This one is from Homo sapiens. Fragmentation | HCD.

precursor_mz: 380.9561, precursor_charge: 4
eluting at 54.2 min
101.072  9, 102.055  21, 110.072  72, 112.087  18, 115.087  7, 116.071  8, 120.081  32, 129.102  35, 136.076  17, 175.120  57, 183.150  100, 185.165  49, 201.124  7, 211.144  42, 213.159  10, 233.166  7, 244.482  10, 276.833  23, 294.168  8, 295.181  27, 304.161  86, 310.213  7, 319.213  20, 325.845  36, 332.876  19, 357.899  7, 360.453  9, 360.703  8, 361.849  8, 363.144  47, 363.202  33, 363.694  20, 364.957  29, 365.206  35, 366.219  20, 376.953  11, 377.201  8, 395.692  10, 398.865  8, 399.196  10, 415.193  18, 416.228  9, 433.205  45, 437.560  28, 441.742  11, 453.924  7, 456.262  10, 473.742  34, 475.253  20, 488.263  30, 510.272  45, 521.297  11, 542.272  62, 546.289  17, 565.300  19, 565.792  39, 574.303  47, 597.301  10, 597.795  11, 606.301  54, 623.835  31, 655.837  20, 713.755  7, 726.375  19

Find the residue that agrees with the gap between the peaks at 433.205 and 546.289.
The peaks are 113.084 apart, matching leucine or isoleucine (L/I) with residue mass 113.084.

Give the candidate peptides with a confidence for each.
PIVQHRPM(+15.99)LEER - near certain, 99%

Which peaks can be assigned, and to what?
y1 175.120 | y2 304.161 | y3 433.205 | y4 546.289 | y6²⁺ 395.692 | y7²⁺ 473.742 | y8²⁺ 542.272 | y8³⁺ 361.849 | y9²⁺ 606.301 | y10²⁺ 655.837 | y10³⁺ 437.560 | y11³⁺ 475.253 | b2 211.144 | b3 310.213 | b6²⁺ 366.219 | b6³⁺ 244.482 | b7³⁺ 276.833 | b8²⁺ 488.263 | b8³⁺ 325.845 | y3-H2O 415.193 | y6-CH4SO 726.375 | y6-CH4SO²⁺ 363.694 | y7-CH4SO²⁺ 441.742 | y8-CH4SO²⁺ 510.272 | y9-CH4SO²⁺ 574.303 | y9-H2O²⁺ 597.301 | y10-CH4SO²⁺ 623.835 | a2 183.150 | p-CH4SO⁴⁺ 364.957 | IV-CO internal 185.165 | IV internal 213.159 | HR internal 294.168 | VQHR internal 521.297 | immonium Q 101.072 | immonium E 102.055 | immonium H 110.072 | immonium R-NH3 112.087 | p-CH4SO⁴⁺ M+1 365.206

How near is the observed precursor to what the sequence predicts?
Error +1.6 ppm vs. calculated m/z 380.9555.

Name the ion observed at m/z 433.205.
mz=433.205; ion=y3; description=the last 3 residues (EER), charge 1+